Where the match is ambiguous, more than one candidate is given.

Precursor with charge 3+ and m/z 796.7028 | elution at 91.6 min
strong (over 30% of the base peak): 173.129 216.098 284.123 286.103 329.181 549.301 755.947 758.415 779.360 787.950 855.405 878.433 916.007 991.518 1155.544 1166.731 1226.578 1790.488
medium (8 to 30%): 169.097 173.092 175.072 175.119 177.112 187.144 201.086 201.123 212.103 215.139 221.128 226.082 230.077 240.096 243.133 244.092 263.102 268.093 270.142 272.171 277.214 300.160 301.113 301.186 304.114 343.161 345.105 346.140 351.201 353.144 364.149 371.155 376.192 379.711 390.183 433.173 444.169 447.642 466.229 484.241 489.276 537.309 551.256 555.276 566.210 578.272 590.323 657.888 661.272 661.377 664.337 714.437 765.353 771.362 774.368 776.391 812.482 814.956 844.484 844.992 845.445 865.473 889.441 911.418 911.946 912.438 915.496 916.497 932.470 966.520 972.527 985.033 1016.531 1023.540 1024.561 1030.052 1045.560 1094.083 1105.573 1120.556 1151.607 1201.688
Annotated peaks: 175.119 (y1 +R), 661.272 (y5), 774.368 (y6 +I), 911.418 (y7 +H), 1155.544 (y9 +PF), 578.272 (y9 2+), 1226.578 (y10 +A), 771.362 (y13 2+ +DSI), 855.405 (y15 2+ +PA), 911.946 (y16 2+ +L), 304.114 (b3 +DST), 566.210 (b5 +FD), 286.103 (b3-H2O), 433.173 (b4-H2O), 175.072 (a2), 284.123 (internal PAD), 346.140 (internal TFD-H2O), 364.149 (internal TFD), 371.155 (internal PADS), 484.241 (internal PADSI), 555.276 (internal PADSIA)
Possible peptides:
1. DSTFDLPADSIAPFHICYYGR, probability 99%
PTMs: none; Elemental formula: C109H154N26O33S; Calculated mass: 2387.0892 Da; Intensity explained: 27%; Backbone bonds with an ion: 10 of 20; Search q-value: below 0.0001; Protein match: Cap-specific mRNA (nucleoside-2'-O-)-methyltransferase 1 (CMTR1, Q8N1G2); Taxon: Homo sapiens; Stretches of unproven order: D1-T3, F4-D5, P7-A8, D9-I11, P13-F14, C17-G20

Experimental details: The origin of the sample is Homo sapiens. Recorded for this sample: strain: HEK293; material: cell lysate; extract: GFP-Trap affinity pull-down. The proteins were cleaved with trypsin. Instrument used: Q Exactive HF-X. Fragmentation used: HCD.